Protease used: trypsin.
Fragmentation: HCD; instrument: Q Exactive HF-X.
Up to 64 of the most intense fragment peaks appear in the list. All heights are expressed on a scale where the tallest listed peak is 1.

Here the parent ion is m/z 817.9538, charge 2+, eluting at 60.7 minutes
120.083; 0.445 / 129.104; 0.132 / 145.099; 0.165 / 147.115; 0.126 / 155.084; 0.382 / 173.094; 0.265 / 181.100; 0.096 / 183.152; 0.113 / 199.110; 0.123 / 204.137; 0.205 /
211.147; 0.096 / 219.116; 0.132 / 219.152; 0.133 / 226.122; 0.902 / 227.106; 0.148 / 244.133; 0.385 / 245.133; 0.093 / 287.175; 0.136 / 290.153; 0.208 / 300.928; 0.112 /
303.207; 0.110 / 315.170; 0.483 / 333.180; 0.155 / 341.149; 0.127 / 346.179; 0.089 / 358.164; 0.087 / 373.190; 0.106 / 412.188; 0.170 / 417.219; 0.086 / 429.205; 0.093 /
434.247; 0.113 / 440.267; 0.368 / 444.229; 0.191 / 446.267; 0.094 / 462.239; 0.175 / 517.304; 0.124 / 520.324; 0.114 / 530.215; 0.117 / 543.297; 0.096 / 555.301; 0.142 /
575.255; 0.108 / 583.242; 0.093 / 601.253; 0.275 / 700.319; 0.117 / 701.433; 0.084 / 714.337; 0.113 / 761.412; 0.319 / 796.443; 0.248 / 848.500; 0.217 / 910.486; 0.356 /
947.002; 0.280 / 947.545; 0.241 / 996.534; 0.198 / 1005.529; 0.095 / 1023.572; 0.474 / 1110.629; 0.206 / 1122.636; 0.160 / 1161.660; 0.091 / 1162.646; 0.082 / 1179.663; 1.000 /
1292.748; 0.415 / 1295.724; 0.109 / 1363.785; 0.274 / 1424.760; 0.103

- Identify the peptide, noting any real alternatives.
  IPENAYVFALAIEGK (prob. 99%)

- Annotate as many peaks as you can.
    315.17 y(3)-H2O
  120.08 imm. F
  761.41 y(14)(2+)
  848.50 y(8)
  1110.63 y(10)
  204.14 y(2)
  412.19 int PENA
  333.18 y(3)
  129.10 y(1)-H2O
  341.15 int PEN
  147.12 y(1)
  517.30 y(5)
  183.15 a(2)
  1295.72 y(12)
  575.26 int PENAY
  1424.76 y(13)
  211.15 b(2)
  1005.53 b(9)
  446.27 y(4)
  701.43 y(7)
Probable co-eluting peptide: ATAAFVGDDELAIGVLNGAIDHGVK, 3+, precursor 818.44. Ions: b(2) 173.09, b(3) 244.13, y(3) 303.21, y(4) 440.27, b(5) 462.24, y(8) 796.44, y(9) 910.49, y(10) 1023.57, y(11) 1122.64, y(12) 1179.66, y(13) 1292.75, y(14) 1363.79